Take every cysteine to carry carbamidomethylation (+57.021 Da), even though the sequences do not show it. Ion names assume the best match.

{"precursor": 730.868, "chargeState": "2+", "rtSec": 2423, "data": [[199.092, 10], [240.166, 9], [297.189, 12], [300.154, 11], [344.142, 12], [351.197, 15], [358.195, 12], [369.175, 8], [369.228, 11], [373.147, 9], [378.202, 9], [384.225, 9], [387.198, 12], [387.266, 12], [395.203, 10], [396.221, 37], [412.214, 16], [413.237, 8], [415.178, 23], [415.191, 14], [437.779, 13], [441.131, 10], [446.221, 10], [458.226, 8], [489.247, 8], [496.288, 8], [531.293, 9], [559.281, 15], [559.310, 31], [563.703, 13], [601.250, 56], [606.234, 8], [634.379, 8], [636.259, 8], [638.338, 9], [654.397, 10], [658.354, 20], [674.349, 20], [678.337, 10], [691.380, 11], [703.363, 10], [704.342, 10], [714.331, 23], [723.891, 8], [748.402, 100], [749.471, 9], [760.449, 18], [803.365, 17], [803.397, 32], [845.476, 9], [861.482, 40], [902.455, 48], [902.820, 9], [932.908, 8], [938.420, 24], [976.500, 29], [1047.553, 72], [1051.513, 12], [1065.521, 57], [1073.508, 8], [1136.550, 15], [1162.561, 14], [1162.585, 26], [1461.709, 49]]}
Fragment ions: 387.266 (y3 +VIR), 559.310 (y5 +GD), 674.349 (y6 +D), 803.397 (y7 +Q(deam)), 902.455 (y8 +V), 1065.521 (y9 +Y), 1136.550 (y10 +A), 396.221 (b5), 559.281 (b6 +Y), 658.354 (b7 +V), 531.293 (a6), 344.142 (internal VQ(deam)D)
Best match: GGPLAYVQ(deam)DGDVIR
Confidence: 99%
Mods: deamidation on Q8 | Elemental formula: C64H101N17O22 | Matched intensity: 26% | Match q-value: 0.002 | Protein's organism: Caulobacter vibrioides | Precursor neutral mass: 1459.721 Da | Order not shown by the fragments: G1-L4, G10-D11, V12-R14

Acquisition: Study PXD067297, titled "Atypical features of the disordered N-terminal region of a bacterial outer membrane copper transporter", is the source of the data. Sample from Caulobacter vibrioides NA1000. Recorded for this sample: strain: NA1000; medium: PYE. Proteins were cut into peptides with trypsin. The instrument was timsTOF Pro.